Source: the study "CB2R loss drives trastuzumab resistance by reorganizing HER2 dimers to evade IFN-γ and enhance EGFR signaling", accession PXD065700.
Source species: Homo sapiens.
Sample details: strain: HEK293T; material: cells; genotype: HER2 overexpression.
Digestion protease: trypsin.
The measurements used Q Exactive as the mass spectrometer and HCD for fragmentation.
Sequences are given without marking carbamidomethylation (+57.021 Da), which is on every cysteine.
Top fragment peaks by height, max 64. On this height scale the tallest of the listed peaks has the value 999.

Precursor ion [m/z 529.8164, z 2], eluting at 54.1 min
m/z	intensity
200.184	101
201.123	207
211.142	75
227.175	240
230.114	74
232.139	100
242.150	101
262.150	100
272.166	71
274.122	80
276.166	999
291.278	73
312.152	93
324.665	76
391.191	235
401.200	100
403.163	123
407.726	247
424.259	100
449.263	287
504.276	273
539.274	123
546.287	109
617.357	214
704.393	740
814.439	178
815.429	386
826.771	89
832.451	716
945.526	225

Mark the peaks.
int SL	201.12
b2	227.18
int LQ	242.15
y2	276.17
y3	391.19
y7-H2O++	407.73
b4-H2O	424.26
y4	504.28
y5	617.36
y6	704.39
y7-H2O	814.44
y7-NH3	815.43
y7	832.45
y8	945.53

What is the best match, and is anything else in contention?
{"LLQSLLDTR": "99%"}

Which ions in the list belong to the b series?
b2.

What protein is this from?
Protein flightless-1 homolog (FLII, Q13045), residues 765 to 773.

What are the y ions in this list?
y2, y3, y4, y5, y6, y7 and y8.

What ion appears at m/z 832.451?
The signal at m/z 832.451 is annotated y7: the last 7 residues (QSLLDTR), charge 1+.